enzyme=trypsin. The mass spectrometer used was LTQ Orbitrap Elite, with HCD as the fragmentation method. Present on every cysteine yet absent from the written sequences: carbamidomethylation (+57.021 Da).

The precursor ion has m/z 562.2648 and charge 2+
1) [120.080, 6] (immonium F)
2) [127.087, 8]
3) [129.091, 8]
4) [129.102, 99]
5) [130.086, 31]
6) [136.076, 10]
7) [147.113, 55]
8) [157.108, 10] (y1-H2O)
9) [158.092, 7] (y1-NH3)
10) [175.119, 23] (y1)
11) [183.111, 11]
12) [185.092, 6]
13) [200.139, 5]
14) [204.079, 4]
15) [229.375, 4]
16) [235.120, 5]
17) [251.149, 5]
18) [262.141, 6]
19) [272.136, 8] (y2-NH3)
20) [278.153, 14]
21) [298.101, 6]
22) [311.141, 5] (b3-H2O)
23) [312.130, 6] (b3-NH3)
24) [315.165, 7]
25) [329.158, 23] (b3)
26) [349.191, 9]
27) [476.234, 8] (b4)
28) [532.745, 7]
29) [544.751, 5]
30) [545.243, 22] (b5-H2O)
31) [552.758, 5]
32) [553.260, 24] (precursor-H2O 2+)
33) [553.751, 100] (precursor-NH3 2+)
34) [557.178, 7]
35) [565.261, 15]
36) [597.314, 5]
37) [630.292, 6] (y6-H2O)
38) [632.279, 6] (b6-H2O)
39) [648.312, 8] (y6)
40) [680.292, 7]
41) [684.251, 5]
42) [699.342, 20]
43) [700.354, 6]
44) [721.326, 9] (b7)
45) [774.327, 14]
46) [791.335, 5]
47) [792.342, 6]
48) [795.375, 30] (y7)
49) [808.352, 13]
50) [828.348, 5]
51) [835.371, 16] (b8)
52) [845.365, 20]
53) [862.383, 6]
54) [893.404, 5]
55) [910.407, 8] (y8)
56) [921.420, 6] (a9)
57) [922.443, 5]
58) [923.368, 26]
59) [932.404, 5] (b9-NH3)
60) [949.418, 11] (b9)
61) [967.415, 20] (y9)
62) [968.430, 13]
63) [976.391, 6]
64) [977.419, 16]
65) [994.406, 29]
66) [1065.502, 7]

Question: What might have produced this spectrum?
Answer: {"RGDFSSANNR": "almost certain"}

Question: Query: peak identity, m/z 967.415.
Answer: That peak, m/z 967.415, is y9: the last 9 residues (GDFSSANNR), charge 1+.